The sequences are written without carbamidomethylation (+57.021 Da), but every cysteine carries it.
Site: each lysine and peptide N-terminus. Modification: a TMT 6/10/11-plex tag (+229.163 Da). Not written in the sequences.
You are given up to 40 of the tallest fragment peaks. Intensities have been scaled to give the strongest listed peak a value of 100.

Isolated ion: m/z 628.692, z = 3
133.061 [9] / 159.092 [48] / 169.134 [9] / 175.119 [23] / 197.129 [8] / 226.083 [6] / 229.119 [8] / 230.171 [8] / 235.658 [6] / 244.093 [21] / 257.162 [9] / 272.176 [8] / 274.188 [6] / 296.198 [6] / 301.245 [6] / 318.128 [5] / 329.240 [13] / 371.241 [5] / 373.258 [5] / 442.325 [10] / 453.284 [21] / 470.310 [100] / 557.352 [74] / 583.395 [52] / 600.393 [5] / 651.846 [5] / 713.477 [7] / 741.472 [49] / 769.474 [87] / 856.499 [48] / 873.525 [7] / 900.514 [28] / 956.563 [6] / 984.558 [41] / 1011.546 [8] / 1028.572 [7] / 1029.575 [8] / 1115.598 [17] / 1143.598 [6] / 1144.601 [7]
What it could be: {"VLDAIDQMWLPVVR": "99%"}
PTMs: only the fixed ones | Bond coverage: 12 of 13 | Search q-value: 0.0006 | Measured neutral mass: 1883.054 Da | Termini: one end was not made by the enzyme
Peak assignments:
159.092,imm(W)
169.134,int PV-28
175.119,y1
197.129,int PV
229.119,int LD
230.171,whole tag
235.658,y4^2
244.093,int DQ
257.162,y2-17
274.188,y2
296.198,int PVV
301.245,a1
318.128,int MW
329.240,b1
373.258,y3
442.325,b2
453.284,y4-17
470.310,y4
557.352,b3
583.395,y5
713.477,a5
741.472,b5
769.474,y6
856.499,b6
900.514,y7
956.563,a7
984.558,b7
1011.546,y8-17
1028.572,y8
1029.575,y8 13C
1115.598,b8
1143.598,y9
1144.601,y9 13C

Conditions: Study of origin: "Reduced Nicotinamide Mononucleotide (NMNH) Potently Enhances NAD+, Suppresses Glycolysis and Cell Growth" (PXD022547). Sampled organism(s): Homo sapiens. Sample conditions: material: cultured cells. Proteins were proteolysed with trypsin. Tandem mass spectra were obtained on Orbitrap Fusion Lumos by means of HCD fragmentation.